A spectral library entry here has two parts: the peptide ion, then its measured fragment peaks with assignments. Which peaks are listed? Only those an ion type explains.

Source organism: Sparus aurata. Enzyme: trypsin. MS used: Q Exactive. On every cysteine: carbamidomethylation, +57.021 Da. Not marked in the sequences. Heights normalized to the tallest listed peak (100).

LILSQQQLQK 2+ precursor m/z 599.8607
86.097,100 imm(L/I) | 199.179,67 a(2) | 227.174,36 b(2) | 972.541,25 y(8) | 147.112,24 y(1) | 859.458,22 y(7) | 129.102,19 y(1)-18 | 84.081,14 imm(K-17) | 173.128,12 int LS-28 | 101.071,10 imm(Q)
130.086,10 y(1)-17 | 201.122,8 int LS | 84.045,8 imm(Q-17) | 644.369,6 y(5) | 772.426,6 y(6) | 258.143,5 y(2)-17 | 388.253,5 y(3) | 516.311,5 y(4) | 275.170,5 y(2) | 257.123,4 int QQ
216.097,4 int SQ | 755.400,4 y(6)-17 | 842.432,3 y(7)-17 | 472.212,3 int SQQQ
Est. probability: 99%

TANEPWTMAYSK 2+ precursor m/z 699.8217
129.102,100 y(1)-18 | 983.459,82 y(8) | 147.112,81 y(1) | 145.096,66 a(2) | 130.086,55 y(1)-17 | 173.091,52 b(2) | 136.075,49 imm(Y) | 244.091,46 int NE | 226.081,34 int NE-18 | 216.097,31 int NE-28
102.055,31 imm(E) | 287.133,30 b(3) | 234.143,23 y(2) | 468.244,22 y(4) | 492.232,22 y(8)^2 | 599.284,21 y(5) | 397.206,20 y(3) | 104.053,20 imm(M) | 159.091,17 imm(W) | 886.409,17 y(7)
155.080,16 b(2)-18
Est. probability: 99%

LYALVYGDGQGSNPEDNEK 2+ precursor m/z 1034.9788
348.191,100 b(3) | 731.317,52 y(6) | 1509.604,51 y(14) | 1346.543,40 y(13) | 284.196,28 int ALV | 213.159,27 int LV | 277.154,26 b(2) | 1174.497,20 y(11) | 447.260,20 int YALV | 989.417,20 y(9)
461.275,15 b(4) | 1608.673,12 y(15) | 560.344,12 b(5) | 147.112,12 y(1) | 249.159,11 a(2) | 433.279,10 a(4) | 505.225,9 y(4) | 185.128,8 int AL | 932.392,8 y(8) | 1492.569,8 y(14)-17
845.366,8 y(7) | 185.164,7 int LV-28 | 376.223,7 int LVY
Est. probability: 99%

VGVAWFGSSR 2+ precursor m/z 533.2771
120.080,100 imm(F) | 553.271,82 y(5) | 739.348,79 y(6) | 810.385,70 y(7) | 129.102,58 a(2) | 406.203,55 y(4) | 256.164,50 b(3) | 157.097,41 b(2) | 175.118,31 y(1) | 159.091,26 imm(W)
966.474,22 y(9) | 228.133,21 int GVA | 143.117,18 int VA-28 | 258.122,17 int AW | 327.201,15 b(4) | 171.112,13 int VA | 299.206,13 a(4)
Est. probability: 99%

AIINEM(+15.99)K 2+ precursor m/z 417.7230
86.097,100 imm(L/I) | 157.133,62 a(2) | 185.128,15 b(2) | 84.081,15 imm(K-17) | 586.316,15 y(5)-64 | 129.102,14 y(1)-18 | 650.314,13 y(5) | 537.231,9 y(4) | 147.112,8 y(1) | 84.045,6 imm(E-18)
473.233,6 y(4)-64 | 294.146,6 y(2) | 130.086,5 y(1)-17 | 228.133,5 int IN | 102.055,5 imm(E) | 405.178,4 y(3)-18 | 230.149,4 y(2)-64 | 423.188,3 y(3) | 200.138,3 int IN-28 | 357.176,3 int INE
Est. probability: 99%